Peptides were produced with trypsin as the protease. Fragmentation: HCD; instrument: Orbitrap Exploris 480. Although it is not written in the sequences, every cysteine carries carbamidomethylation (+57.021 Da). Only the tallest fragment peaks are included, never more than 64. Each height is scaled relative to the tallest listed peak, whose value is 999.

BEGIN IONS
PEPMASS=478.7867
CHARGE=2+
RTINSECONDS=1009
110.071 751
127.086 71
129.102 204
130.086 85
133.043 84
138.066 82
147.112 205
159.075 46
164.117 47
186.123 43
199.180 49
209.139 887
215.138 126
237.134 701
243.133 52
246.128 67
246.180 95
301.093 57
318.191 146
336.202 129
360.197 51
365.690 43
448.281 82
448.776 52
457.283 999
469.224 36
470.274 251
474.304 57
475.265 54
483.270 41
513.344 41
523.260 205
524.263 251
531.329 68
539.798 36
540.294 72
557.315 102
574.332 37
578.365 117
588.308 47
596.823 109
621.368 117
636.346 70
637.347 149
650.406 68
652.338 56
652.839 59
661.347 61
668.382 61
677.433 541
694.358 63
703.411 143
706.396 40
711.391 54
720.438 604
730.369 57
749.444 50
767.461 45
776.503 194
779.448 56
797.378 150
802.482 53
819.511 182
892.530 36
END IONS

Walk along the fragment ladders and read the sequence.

Neutral mass 955.559 Da (precursor m/z 478.7867, 2+).

For the y series, read from the C-terminus and start from water plus a proton (19.018):
y1 147.112: +128.094 = K
y2 246.180: +99.068 = V
y4 474.304: +228.124 = possibly D + L/I, or E + V
y5 621.368: +147.064 = F
y6 720.438: +99.070 = V
y7 819.511: +99.073 = V
Remainder from the last y ion to MH+: 137.06 = H

The b series goes from the N-terminus, and its starting value is a proton (1.007):
b2 237.134: +236.127 = possibly H + V
b3 336.202: +99.068 = V
b4 483.270: +147.068 = F
b5 540.294: +57.024 = G
b6 711.391: +171.097 = K(+43.01)
What remains between the final b ion and the whole peptide (MH+, less water)? 227.16 = possibly K + V

Match = HVVFGK[Carbamyl]VK, mass (calc.) = 955.560 Da.

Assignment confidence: highly likely
Assigned peaks:
* 110.071 = Imm-H
* 129.102 = y1-H2O
* 130.086 = y1-NH3
* 147.112 = y1
* 209.139 = a2
* 237.134 = b2
* 246.180 = y2
* 318.191 = b3-H2O
* 336.202 = b3
* 470.274 = prec-NH3++
* 474.304 = y4
* 475.265 = int(VFGK[Carbamyl])
* 483.270 = b4
* 540.294 = b5
* 621.368 = y5
* 694.358 = b6-NH3
* 703.411 = y6-NH3
* 711.391 = b6
* 720.438 = y6
* 802.482 = y7-NH3
* 819.511 = y7